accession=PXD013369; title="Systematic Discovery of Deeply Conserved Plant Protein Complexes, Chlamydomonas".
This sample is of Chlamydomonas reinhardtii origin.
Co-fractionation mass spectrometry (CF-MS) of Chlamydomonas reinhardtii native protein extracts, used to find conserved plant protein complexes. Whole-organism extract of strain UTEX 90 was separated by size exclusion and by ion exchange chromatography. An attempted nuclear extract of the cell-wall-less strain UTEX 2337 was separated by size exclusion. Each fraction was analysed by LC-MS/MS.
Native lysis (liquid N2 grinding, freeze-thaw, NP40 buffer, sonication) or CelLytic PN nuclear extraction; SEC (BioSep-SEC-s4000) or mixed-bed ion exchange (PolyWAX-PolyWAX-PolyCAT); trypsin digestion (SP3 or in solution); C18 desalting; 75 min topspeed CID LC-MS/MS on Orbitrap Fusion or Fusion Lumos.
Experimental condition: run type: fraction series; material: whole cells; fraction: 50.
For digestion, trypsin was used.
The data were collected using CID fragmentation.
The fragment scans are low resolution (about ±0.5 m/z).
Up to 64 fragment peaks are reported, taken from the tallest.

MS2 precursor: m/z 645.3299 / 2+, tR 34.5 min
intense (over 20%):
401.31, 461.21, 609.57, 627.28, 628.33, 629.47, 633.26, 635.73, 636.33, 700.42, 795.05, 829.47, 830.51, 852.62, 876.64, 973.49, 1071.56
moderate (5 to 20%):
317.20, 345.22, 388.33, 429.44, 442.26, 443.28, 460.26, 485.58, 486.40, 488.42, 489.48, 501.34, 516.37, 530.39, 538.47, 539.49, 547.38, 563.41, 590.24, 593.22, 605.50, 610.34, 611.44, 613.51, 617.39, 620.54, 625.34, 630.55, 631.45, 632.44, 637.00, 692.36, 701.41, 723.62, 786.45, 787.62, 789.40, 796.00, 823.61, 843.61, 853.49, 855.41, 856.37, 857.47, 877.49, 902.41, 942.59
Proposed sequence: AM(+15.99)ELEAQLAAAR
Estimated probability: 0.99
Competing matches: nothing close
Mods: oxidation on M2; Molecular formula: C53H92N16O19S; Monoisotopic mass: 1288.6445 Da; Bond coverage: 7 of 11; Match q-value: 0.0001; Source protein: Uncharacterized protein (CHLRE_07g336750v5, A0A2K3DKA0); Protein's organism: Chlamydomonas reinhardtii; Measured neutral mass: 1288.645 Da
Fragment assignments: 317.20: y3, 388.33: y4, 443.28: b4-H2O, 461.21: b4, 501.34: y5, 590.24: b5, 636.33: parent-H2O^2+, 700.42: y7, 701.41: y7 iso1, 789.40: b7, 829.47: y8, 830.51: y8 iso1, 902.41: b8, 942.59: y9, 973.49: b9, 1071.56: y10